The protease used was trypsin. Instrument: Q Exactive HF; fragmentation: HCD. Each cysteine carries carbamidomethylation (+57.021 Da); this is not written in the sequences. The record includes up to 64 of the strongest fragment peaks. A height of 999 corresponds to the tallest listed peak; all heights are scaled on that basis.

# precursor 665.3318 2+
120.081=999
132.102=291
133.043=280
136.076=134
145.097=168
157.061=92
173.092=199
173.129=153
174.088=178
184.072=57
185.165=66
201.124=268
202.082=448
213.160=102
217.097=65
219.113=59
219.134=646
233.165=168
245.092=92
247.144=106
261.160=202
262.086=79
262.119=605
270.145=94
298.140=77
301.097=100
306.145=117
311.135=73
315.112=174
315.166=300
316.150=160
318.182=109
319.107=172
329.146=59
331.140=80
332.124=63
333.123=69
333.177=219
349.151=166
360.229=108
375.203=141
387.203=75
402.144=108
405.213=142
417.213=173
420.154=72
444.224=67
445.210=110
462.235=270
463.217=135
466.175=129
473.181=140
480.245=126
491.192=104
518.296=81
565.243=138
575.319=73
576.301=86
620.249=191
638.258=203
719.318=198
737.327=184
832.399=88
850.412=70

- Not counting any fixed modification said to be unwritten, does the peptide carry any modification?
  None to report.

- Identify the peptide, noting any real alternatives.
  ATCSAFVIFNSL
Chance of being right: 99%

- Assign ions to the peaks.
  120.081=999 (imm(F))
132.102=291 (y1)
133.043=280 (imm(C(cam)))
136.076=134 (?)
145.097=168 (a2)
157.061=92 (?)
173.092=199 (b2)
173.129=153 (?)
174.088=178 (int NS-28)
184.072=57 (int NS-18)
185.165=66 (int VI-28)
201.124=268 (y2-18)
202.082=448 (int NS)
213.160=102 (int VI)
217.097=65 (?)
219.113=59 (int AF)
219.134=646 (y2)
233.165=168 (int IF-28)
245.092=92 (?)
247.144=106 (int FV)
261.160=202 (int IF)
262.086=79 (int TC)
262.119=605 (int FN)
270.145=94 (?)
298.140=77 (?)
301.097=100 (int CSA-18)
306.145=117 (int SAF)
311.135=73 (?)
315.112=174 (b3-18)
315.166=300 (y3-18)
316.150=160 (y3-17)
318.182=109 (int AFV)
319.107=172 (int CSA)
329.146=59 (?)
331.140=80 (int FNS-18)
332.124=63 (?)
333.123=69 (b3)
333.177=219 (y3)
349.151=166 (int FNS)
360.229=108 (int FVI)
375.203=141 (int IFN)
387.203=75 (?)
402.144=108 (b4-18)
405.213=142 (int SAFV)
417.213=173 (?)
420.154=72 (b4)
444.224=67 (?)
445.210=110 (?)
462.235=270 (y4-18)
463.217=135 (y4-17)
466.175=129 (int CSAF)
473.181=140 (b5-18)
480.245=126 (y4)
491.192=104 (b5)
518.296=81 (?)
565.243=138 (?)
575.319=73 (y5-18)
576.301=86 (y5-17)
620.249=191 (b6-18)
638.258=203 (b6)
719.318=198 (b7-18)
737.327=184 (b7)
832.399=88 (b8-18)
850.412=70 (b8)

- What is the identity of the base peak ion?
  The m/z 120.081 peak is imm(F), meaning the immonium ion of phenylalanine.